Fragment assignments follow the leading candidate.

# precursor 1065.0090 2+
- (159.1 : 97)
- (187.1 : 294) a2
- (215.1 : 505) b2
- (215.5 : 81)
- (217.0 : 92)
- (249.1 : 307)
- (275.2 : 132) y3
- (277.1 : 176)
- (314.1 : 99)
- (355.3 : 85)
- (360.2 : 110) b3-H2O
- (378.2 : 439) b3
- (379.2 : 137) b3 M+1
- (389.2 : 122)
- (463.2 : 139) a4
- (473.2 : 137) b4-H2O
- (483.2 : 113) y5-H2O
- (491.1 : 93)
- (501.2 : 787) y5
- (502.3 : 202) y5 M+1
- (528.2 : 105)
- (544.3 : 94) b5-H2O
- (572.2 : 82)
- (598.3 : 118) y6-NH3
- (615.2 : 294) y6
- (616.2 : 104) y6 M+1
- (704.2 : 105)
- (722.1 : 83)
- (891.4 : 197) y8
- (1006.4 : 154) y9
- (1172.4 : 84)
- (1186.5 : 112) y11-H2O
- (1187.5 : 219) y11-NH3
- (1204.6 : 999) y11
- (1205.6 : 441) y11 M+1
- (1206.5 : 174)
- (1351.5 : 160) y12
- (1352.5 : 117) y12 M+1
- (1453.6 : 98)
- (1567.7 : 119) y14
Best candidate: TLYLADTFPTDFENPEGAK
Confidence: uncertain
Other possibilities: TLYLADTFPTNFEDPEGAK, uncertain
Observed mass: 2128.003 Da

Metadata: Digestion of the proteins employed trypsin. Precursor fragmentation: HCD. MS2 resolution: low (0.5 m/z tolerance).